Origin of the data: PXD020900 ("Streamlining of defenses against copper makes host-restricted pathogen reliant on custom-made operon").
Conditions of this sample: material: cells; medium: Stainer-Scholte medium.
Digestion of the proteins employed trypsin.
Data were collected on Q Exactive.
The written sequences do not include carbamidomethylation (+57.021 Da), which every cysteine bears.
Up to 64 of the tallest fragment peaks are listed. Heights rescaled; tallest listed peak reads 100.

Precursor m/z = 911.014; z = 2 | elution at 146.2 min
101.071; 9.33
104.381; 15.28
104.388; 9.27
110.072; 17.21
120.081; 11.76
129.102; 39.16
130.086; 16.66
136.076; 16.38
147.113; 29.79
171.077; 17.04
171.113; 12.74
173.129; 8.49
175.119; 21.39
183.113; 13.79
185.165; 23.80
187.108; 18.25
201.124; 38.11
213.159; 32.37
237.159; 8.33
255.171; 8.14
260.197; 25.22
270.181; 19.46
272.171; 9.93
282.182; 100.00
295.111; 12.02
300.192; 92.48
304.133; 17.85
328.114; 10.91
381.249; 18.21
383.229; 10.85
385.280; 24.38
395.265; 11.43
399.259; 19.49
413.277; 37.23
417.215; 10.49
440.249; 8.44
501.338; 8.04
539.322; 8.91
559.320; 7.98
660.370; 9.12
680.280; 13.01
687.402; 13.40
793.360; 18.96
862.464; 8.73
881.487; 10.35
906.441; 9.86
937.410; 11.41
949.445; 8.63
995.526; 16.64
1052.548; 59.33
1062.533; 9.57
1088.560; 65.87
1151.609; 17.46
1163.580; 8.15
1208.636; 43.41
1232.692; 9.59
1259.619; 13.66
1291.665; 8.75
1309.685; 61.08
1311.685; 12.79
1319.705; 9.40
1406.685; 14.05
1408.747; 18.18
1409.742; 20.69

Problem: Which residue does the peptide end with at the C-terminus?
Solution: That is lysine (K).

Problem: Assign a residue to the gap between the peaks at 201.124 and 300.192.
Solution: For a gap of 99.068, the match is valine (V), with residue mass 99.068.

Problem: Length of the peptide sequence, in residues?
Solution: Peptide length = 19 residues.

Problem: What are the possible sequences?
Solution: ISVLVTGVGGGGHGEQILK (secure, 99%)

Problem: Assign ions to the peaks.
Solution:
147.113: y(1)
260.197: y(2)
501.338: y(4)
687.402: y(6)
881.487: y(8)
995.526: y(10)
1052.548: y(11)
1151.609: y(12)
1208.636: y(13)
1309.685: y(14)
1408.747: y(15)
201.124: b(2)
300.192: b(3)
413.277: b(4)
129.102: y(1)-H2O
130.086: y(1)-NH3
1291.665: y(14)-H2O
183.113: b(2)-H2O
282.182: b(3)-H2O
395.265: b(4)-H2O
173.129: a(2)
385.280: a(4)
185.165: internal-VL-CO
187.108: internal-SV
213.159: internal-VL
399.259: internal-SVLV
101.071: immonium Q
110.072: immonium H
1409.742: y(15) M+1
Probable co-eluting peptide: IGVM(+15.99)FGNPETTTGGNALK (2+, m/z 911.95): b(2) 171.113, b(3) 270.181, b(4) 417.215, y(6) 559.320, y(7) 660.370, y(9) 862.464, y(11) 1088.560, y(13) 1259.619, y(14) 1406.685